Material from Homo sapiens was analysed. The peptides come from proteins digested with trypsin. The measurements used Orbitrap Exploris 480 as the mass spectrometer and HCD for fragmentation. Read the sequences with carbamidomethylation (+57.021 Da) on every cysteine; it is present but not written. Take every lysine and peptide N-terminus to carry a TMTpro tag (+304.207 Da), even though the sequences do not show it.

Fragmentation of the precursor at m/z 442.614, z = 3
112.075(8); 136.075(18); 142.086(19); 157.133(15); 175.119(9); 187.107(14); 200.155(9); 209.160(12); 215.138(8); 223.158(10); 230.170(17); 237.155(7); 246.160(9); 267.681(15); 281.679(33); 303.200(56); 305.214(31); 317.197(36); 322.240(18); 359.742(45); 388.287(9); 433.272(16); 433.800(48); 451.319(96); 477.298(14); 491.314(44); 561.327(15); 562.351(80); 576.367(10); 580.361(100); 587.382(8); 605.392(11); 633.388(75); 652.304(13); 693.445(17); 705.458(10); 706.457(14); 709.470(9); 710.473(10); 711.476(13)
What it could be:
1) VASALEK (0.75)
2) VSAALEK (0.10)
3) SGAIIEK (0.05)
Measured neutral mass: 1324.820 Da
What each peak is for the first candidate:
112.075(8) (unassigned); 136.075(18) (unassigned); 142.086(19) (unassigned); 157.133(15) (unassigned); 175.119(9) (unassigned); 187.107(14) (unassigned); 200.155(9) (unassigned); 209.160(12) (unassigned); 215.138(8) (unassigned); 223.158(10) (unassigned); 230.170(17) (unassigned); 237.155(7) (unassigned); 246.160(9) (unassigned); 267.681(15) (unassigned); 281.679(33) (y2-H2O++); 303.200(56) (unassigned); 305.214(31) (whole tag); 317.197(36) (unassigned); 322.240(18) (unassigned); 359.742(45) (unassigned); 388.287(9) (unassigned); 433.272(16) (unassigned); 433.800(48) (unassigned); 451.319(96) (y1+); 477.298(14) (unassigned); 491.314(44) (unassigned); 561.327(15) (unassigned); 562.351(80) (b3+); 576.367(10) (unassigned); 580.361(100) (y2+); 587.382(8) (unassigned); 605.392(11) (a4+); 633.388(75) (b4+); 652.304(13) (unassigned); 693.445(17) (y3+); 705.458(10) (unassigned); 706.457(14) (unassigned); 709.470(9) (unassigned); 710.473(10) (unassigned); 711.476(13) (unassigned)